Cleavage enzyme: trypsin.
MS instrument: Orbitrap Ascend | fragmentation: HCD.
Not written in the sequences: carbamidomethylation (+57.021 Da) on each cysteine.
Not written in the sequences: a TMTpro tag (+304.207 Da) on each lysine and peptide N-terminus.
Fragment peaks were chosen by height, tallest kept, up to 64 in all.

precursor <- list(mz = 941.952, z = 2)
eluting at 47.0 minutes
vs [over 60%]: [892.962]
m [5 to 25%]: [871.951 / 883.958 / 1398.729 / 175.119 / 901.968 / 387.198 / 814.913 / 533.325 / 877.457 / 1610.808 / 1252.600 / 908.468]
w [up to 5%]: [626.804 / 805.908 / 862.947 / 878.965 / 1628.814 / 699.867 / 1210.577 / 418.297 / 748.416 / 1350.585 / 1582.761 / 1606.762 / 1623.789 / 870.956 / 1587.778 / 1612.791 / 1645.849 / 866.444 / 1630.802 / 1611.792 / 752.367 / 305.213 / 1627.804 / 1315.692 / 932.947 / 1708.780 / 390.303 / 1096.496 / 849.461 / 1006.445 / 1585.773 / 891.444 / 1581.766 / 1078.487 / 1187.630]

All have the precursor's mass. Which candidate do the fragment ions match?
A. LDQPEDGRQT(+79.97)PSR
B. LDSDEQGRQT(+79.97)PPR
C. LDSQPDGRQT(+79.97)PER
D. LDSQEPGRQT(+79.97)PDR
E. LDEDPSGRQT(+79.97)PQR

It is D, LDSQEPGRQT(+79.97)PDR. The b and y ions that match come to 5 for A, 5 for B, 6 for C, 11 for D and 5 for E.

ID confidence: very strong
Identified fragments: 175.119 [y1] | 387.198 [y3] | 1006.445 [y8] | 1350.585 [y11] | 418.297 [b1] | 533.325 [b2] | 748.416 [b4] | 877.457 [b5] | 1187.630 [b8] | 1315.692 [b9] | 1708.780 [b12] | 908.468 [y8-H3PO4] | 1252.600 [y11-H3PO4] | 626.804 [y11-H3PO4++] | 1398.729 [b10-H3PO4] | 699.867 [b10-H3PO4++] | 1610.808 [b12-H3PO4] | 805.908 [b12-H3PO4++] | 390.303 [a1] | 849.461 [a5] | 892.962 [precursor-H3PO4++] | 932.947 [precursor-H2O++] | 305.213 [cleaved tag]